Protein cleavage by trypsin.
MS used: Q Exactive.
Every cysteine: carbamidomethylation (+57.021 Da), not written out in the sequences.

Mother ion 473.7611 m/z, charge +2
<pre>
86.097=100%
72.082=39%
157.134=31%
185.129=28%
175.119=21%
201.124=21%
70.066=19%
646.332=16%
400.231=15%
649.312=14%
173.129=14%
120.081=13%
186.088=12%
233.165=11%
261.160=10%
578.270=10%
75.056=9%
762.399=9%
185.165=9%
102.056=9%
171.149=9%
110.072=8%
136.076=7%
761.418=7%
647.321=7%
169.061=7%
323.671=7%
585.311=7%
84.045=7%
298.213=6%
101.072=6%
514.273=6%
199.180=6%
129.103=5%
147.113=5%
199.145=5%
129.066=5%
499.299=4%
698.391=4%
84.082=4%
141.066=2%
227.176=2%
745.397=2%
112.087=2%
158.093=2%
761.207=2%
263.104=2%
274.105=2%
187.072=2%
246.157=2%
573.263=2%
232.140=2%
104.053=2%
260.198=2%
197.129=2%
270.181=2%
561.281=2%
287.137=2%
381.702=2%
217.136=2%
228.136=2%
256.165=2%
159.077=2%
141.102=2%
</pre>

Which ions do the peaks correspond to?
y1 +R 175.119; y2 +G 232.140; y5 +AM[+15.9949]Q 578.270; y6 +A 649.312; y7 +L 762.399; y7++ 381.702; b2 +AL 185.129; b3 +L 298.213; y1-NH3 158.093; y5-CH4SO 514.273; y6-CH4SO 585.311; y7-CH4SO 698.391; a2 157.134; int(LAA) 256.165; imm. Q-NH3 84.045; imm. L/I 86.097; imm. Q 101.072; imm. M 104.053; imm. R-NH3 112.087

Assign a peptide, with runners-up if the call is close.
ALLAAM[+15.9949]QGR
Certainty: fairly confident
Could also be: -